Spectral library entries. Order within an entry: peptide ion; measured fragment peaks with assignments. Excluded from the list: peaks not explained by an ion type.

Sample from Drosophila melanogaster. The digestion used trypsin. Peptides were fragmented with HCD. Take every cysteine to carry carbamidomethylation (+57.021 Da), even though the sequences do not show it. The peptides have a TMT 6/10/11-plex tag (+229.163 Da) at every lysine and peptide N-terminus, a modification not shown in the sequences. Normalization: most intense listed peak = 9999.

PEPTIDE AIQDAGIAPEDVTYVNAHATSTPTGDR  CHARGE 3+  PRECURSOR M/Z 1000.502
110.072;3628 immonium H,
136.076;2374 immonium Y,
175.119;2536 y1,
181.109;619 int(AH-CO),
199.108;944 int(TP),
209.104;1617 int(AH),
227.103;1576 int(PE),
230.170;1313 tag ion,
298.140;633 int(APE),
301.207;1814 b1,
342.130;5742 int(PED),
413.167;1350 int(APED),
414.292;1592 b2,
441.199;1180 int(PEDV),
521.750;659 y10^2+,
528.242;975 y5-NH3,
542.247;606 int(PEDVT),
542.351;1174 b3,
545.269;2023 y5,
646.317;701 y6,
657.379;4660 b4,
728.416;2153 b5,
733.349;1248 y7,
785.438;9999 b6,
834.397;2839 y8,
870.527;2085 a7,
898.522;6581 b7,
905.434;3806 y9,
969.559;9760 b8,
1042.493;2593 y10,
1113.531;1404 y11,
1227.574;2678 y12,
1310.685;1213 b11,
1326.642;1291 y13,
1489.706;887 y14,
1590.755;751 y15,
1591.757;837 y15 isotope
Match confidence: very high

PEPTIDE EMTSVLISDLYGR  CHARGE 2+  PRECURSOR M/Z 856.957
136.076;3757 immonium Y,
158.093;1543 y1-NH3,
175.119;3347 y1,
201.124;900 int(IS),
230.170;9999 tag ion,
316.151;1135 int(ISD),
331.218;2974 a1,
359.212;3067 b1,
378.177;1396 y3-NH3,
490.253;1730 b2,
508.288;5195 y4,
591.303;1107 b3,
678.335;2695 b4,
777.402;2348 b5,
890.486;1118 b6
Match confidence: very high

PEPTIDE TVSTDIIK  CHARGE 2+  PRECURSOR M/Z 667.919
230.170;9999 tag ion,
303.224;1647 a1,
304.114;618 int(STD),
331.218;4058 b1,
376.276;5276 y1,
402.292;1008 a2,
430.288;1954 b2,
489.361;2839 y2,
517.320;1511 b3,
602.445;3462 y3,
618.367;701 b4,
658.916;748 precursor-H2O^2+,
715.383;478 b5-H2O,
717.474;1214 y4,
733.395;9556 b5,
818.521;864 y5,
846.479;3040 b6,
905.553;2436 y6,
959.564;1647 b7,
1004.620;934 y7
Match confidence: very high

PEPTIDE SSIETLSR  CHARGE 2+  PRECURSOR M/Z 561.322
112.087;1797 immonium R-NH3,
158.093;3705 y1-NH3,
175.119;9999 y1,
201.124;1024 int(SI),
230.170;5112 tag ion,
245.125;3779 y2-NH3,
262.151;1146 y2,
289.207;1282 a1,
317.203;1843 b1,
358.209;889 y3-NH3,
375.236;924 y3,
376.240;1036 a2,
404.235;3941 b2,
476.283;3705 y4,
489.324;1811 a3,
517.320;4271 b3,
552.318;2481 precursor-H2O^2+,
605.327;1156 y5,
618.367;1486 a4,
646.362;9655 b4,
718.411;1060 y6,
719.415;1541 a5,
729.399;3320 b5-H2O,
747.410;7820 b5,
805.443;1973 y7,
860.495;1190 b6
Match confidence: very high

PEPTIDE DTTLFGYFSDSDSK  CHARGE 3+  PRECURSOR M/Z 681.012
120.081;9999 immonium F,
136.076;7421 immonium Y,
175.072;488 int(SD-CO),
203.066;758 int(SD),
205.097;217 int(FG),
207.113;388 int(FS-CO),
217.097;248 int(FS-H2O),
230.170;2722 tag ion,
235.108;230 int(FS),
345.196;1077 b1,
376.275;776 y1,
418.250;446 a2,
446.244;1056 b2,
463.308;2544 y2,
519.298;941 a3,
529.283;998 b3-H2O,
547.294;3496 b3,
578.335;865 y3,
632.382;1316 a4,
642.367;461 b4-H2O,
660.378;3598 b4,
665.368;977 y4,
779.452;646 a5,
780.398;423 y5,
807.446;1274 b5,
864.468;2273 b6,
867.428;529 y6
Match confidence: very high